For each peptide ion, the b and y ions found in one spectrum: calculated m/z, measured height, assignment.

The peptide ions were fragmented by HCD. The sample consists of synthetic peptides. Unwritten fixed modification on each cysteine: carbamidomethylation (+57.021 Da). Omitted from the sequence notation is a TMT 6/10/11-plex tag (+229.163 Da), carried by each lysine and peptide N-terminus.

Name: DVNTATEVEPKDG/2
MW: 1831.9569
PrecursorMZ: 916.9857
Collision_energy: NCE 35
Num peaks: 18
345.197 430 b1
444.266 190 b2
548.324 30 y3
558.308 200 b3
645.377 999 y4
659.356 170 b4
730.393 180 b5
774.419 160 y5
821.956 50 b11^2+
831.441 120 b6
873.488 120 y6
879.470 160 b12^2+
960.484 170 b7
1002.531 60 y7
1059.552 160 b8
1103.578 100 y8
1174.615 50 y9
1188.595 190 b9

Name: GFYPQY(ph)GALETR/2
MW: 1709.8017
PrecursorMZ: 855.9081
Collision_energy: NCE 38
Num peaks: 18
175.119 390 y1
276.167 709 y2
287.192 370 b1
405.209 130 y3
434.260 779 b2
518.293 60 y4
557.750 50 y9^2+
597.323 999 b3
646.352 120 y6
822.435 180 b5
889.382 60 y7
1065.464 40 b6
1114.493 529 y9
1122.486 70 b7
1193.523 140 b8
1277.556 90 y10
1306.607 50 b9
1435.650 80 b10

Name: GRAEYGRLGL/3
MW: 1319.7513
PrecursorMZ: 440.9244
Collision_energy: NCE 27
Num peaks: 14
132.102 368 y1
189.123 631 y2
222.150 456 b2^2+
257.669 105 b3^2+
302.207 88 y3
322.190 929 b4^2+
339.700 158 y6^2+
403.722 175 b5^2+
404.222 105 y7^2+
432.232 140 b6^2+
515.330 999 y5
678.393 946 y6
807.436 123 y7
878.473 158 y8

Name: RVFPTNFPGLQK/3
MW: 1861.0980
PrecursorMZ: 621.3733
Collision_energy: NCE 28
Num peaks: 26
252.671 16 y2^2+
309.213 16 y3^2+
316.708 49 b3^2+
365.234 33 b4^2+
376.276 311 y1
386.250 720 y5^2+
415.758 65 b5^2+
459.784 131 y6^2+
472.779 672 b6^2+
485.340 33 b2
504.334 459 y2
546.314 442 b7^2+
594.840 98 b8^2+
617.418 147 y3
623.351 180 b9^2+
632.408 65 b3
674.440 475 y4
679.893 65 b10^2+
743.922 33 b11^2+
771.493 999 y5
830.509 49 b5
918.561 65 y6
944.552 393 b6
1032.604 33 y7
1091.620 213 b7
1245.694 33 b9

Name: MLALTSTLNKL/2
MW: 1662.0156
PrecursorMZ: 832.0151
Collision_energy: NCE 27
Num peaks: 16
361.211 500 b1
474.295 470 b2
489.360 110 y2
545.332 470 b3
603.403 200 y3
658.416 460 b4
716.487 150 y4
759.464 210 b5
766.468 999 b10^2+
817.534 290 y5
846.496 140 b6
904.567 480 y6
1005.614 410 y7
1118.698 300 y8
1189.735 380 y9
1302.819 360 y10

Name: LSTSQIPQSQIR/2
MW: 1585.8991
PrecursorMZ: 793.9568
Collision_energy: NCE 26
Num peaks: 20
175.119 260 y1
288.203 40 y2
343.254 470 b1
416.262 40 y3
430.286 210 b2
503.294 40 y4
531.334 130 b3
618.366 110 b4
728.405 809 y6
746.425 430 b5
841.489 170 y7
859.509 999 b6
969.548 90 y8
1056.580 160 y9
1084.620 80 b8
1157.627 140 y10
1171.652 40 b9
1244.659 410 y11
1299.711 30 b10
1412.795 90 b11

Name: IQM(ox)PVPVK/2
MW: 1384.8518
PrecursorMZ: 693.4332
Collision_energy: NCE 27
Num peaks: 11
343.254 539 b1
376.276 470 y1
471.313 410 b2
522.310 50 y7^2+
572.397 999 y3
618.348 440 b3
768.518 609 y5
814.469 300 b5
915.553 80 y6
1010.591 90 b7
1043.612 140 y7

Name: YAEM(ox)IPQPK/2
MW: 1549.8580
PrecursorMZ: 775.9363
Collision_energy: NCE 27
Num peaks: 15
349.724 10 y4^2+
376.276 40 y1
393.234 260 b1
464.271 160 b2
473.328 999 y2
593.313 230 b3
601.387 40 y3
698.440 939 y4
740.349 190 b4
811.524 90 y5
853.433 320 b5
958.559 40 y6
1078.544 100 b7
1087.602 20 y7
1158.639 40 y8

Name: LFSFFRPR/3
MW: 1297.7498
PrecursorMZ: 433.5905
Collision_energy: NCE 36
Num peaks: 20
136.589 31 y2^2+
175.119 479 y1
214.640 31 y3^2+
272.172 693 y2
288.174 92 y4^2+
343.254 775 b1
361.708 61 y5^2+
405.224 133 y6^2+
428.273 71 y3
478.759 489 y7^2+
490.323 754 b2
514.300 102 b6^2+
562.826 92 b7^2+
575.341 112 y4
577.355 999 b3
722.410 82 y5
724.423 255 b4
809.442 163 y6
871.492 61 b5
956.510 153 y7

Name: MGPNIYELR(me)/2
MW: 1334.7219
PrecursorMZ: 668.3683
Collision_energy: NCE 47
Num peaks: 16
189.135 999 y1
302.219 629 y2
354.208 290 y5^2+
361.211 390 b1
418.232 400 b2
431.261 40 y3
515.285 20 b3
594.325 40 y4
629.328 809 b4
707.409 20 y5
742.412 230 b5
821.452 10 y6
905.475 50 b6
918.504 20 y7
975.526 40 y8
1034.518 20 b7

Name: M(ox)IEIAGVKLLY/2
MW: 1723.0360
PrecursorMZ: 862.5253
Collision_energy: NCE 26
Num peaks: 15
377.206 110 b1
490.290 110 b2
619.332 120 b3
658.904 120 b8^2+
715.446 330 b9^2+
732.416 90 b4
765.507 120 y4
771.988 999 b10^2+
803.453 140 b5
864.576 60 y5
921.597 240 y6
992.634 240 y7
1105.718 180 y8
1234.761 170 y9
1347.845 180 y10

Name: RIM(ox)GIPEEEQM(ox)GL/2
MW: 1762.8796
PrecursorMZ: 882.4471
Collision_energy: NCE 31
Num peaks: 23
132.102 70 y1
189.123 170 y2
336.159 579 y3
386.271 190 b1
457.278 30 b6^2+
464.217 130 y4
499.355 70 b2
521.799 160 b7^2+
586.321 240 b8^2+
593.260 20 y5
646.391 80 b3
650.842 430 b9^2+
703.412 70 b4
714.871 999 b10^2+
722.303 30 y6
788.389 200 b11^2+
816.496 579 b5
816.900 120 b12^2+
948.398 290 y8
1042.592 60 b7
1171.634 80 b8
1300.677 120 b9
1428.735 70 b10

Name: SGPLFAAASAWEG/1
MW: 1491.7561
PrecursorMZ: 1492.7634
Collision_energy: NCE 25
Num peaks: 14
317.202 60 b1
374.224 80 b2
584.361 260 b4
691.305 30 y7
731.429 519 b5
802.466 659 b6
873.503 749 b7
944.540 999 b8
1031.572 729 b9
1102.609 959 b10
1119.547 40 y11
1176.568 130 y12
1288.689 669 b11
1417.731 839 b12